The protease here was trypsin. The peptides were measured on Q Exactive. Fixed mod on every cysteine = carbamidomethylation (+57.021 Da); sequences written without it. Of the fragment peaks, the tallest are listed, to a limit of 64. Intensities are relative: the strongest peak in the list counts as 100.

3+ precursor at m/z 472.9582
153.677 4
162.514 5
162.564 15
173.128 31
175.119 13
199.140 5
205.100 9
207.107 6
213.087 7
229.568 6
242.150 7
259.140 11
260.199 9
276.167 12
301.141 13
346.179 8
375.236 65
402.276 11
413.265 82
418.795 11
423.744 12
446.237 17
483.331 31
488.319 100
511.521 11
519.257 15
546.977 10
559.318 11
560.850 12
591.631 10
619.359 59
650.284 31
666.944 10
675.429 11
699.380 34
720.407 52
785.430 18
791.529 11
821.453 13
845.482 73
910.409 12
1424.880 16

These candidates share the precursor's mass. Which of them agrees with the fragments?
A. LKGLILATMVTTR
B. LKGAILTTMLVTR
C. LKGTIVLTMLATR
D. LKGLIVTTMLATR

The answer is B, LKGAILTTMLVTR. b and y ions that find a matching peak: 2 for A, 8 for B, 2 for C and 2 for D.

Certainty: 99%
Marked peaks: y1 = 175.119 | internal-GAI = 242.150 | y2-NH3 = 259.140 | y2 = 276.167 | internal-TML = 346.179 | y3 = 375.236 | b5 = 483.331 | y4 = 488.319 | y5 = 619.359 | y6 = 720.407 | y7 = 821.453